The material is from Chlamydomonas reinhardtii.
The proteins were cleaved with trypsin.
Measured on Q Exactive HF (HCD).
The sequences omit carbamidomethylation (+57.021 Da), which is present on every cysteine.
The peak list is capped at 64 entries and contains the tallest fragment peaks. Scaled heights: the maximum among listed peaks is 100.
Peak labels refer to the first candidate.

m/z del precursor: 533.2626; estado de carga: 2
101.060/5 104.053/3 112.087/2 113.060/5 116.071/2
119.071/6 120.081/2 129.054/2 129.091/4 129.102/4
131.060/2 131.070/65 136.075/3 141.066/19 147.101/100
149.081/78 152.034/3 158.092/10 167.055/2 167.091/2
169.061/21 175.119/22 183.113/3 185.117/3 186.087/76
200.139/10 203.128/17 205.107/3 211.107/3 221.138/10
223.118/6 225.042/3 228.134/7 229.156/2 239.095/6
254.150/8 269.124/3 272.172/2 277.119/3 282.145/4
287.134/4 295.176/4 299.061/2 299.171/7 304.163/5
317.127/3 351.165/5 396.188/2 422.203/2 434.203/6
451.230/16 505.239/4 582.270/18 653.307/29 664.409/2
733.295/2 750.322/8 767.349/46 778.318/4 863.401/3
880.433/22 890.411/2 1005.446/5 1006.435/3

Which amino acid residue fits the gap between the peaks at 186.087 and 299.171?
The interval measures 113.084 and matches leucine or isoleucine (L/I), residue mass 113.084.

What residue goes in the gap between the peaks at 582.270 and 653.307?
The spacing of 71.037 matches alanine (A), whose residue mass is 71.037.

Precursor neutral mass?
With 1.00728 as the proton mass, (m/z − 1.00728) × 2 = 1064.511 Da.

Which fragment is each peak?
175.119 [y1 +R]; 304.163 [y2 +E]; 451.230 [y3 +F]; 582.270 [y4 +M]; 653.307 [y5 +A]; 767.349 [y6 +N]; 880.433 [y7 +I]; 186.087 [b2 +AN]; 299.171 [b3 +I]; 287.134 [y2-NH3]; 434.203 [y3-NH3]; 750.322 [y6-NH3]; 863.401 [y7-NH3]; 169.061 [b2-NH3]; 282.145 [b3-NH3]; 396.188 [b4-NH3]; 158.092 [a2]; 200.139 [int NI-CO]; 228.134 [int NI]; 277.119 [int FE]; 317.127 [int NAM]; 104.053 [Imm-M]; 112.087 [Imm-R-NH3]; 120.081 [Imm-F]

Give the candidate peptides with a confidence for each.
ANINAMFER - very strong, 99%